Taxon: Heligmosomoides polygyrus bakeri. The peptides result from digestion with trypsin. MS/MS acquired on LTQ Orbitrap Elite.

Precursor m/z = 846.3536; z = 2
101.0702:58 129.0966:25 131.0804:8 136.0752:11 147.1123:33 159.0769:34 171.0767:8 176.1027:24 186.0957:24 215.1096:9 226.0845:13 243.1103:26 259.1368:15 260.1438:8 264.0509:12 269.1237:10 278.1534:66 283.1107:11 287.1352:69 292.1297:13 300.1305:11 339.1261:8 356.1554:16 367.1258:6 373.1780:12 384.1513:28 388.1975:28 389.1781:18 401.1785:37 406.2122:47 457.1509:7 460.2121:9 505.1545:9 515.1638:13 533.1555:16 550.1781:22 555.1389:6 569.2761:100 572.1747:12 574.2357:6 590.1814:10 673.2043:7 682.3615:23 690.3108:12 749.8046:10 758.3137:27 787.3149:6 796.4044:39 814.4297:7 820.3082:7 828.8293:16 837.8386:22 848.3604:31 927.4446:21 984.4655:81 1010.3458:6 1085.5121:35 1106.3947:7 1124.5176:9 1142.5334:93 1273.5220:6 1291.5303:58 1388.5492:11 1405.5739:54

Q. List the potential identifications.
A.
* TGQNC[Methylthio]GTGMNIYQMK, secure, 99%

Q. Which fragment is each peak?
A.
101.07: Q immonium
131.08: a2
136.08: Y immonium
147.11: y1
159.08: b2
243.11: internal QN
259.14: a3
260.14: y2-H2O
269.12: b3-H2O
278.15: y2
287.14: b3
292.13: internal YQ
300.13: internal GQN
384.15: b4-NH3
401.18: b4
406.21: y3
550.18: b5
569.28: y4
682.36: y5
758.31: y13-H2O++
787.31: y14-NH3++
796.40: y6
837.84: parent-NH3++
927.44: y7
984.47: y8
1010.35: b10
1085.51: y9
1124.52: y10-H2O
1142.53: y10
1273.52: y11-H2O
1291.53: y11
1388.55: y12-NH3
1405.57: y12

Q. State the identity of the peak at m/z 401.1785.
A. That peak, m/z 401.1785, is b4: the first 4 residues (TGQN), charge 1+.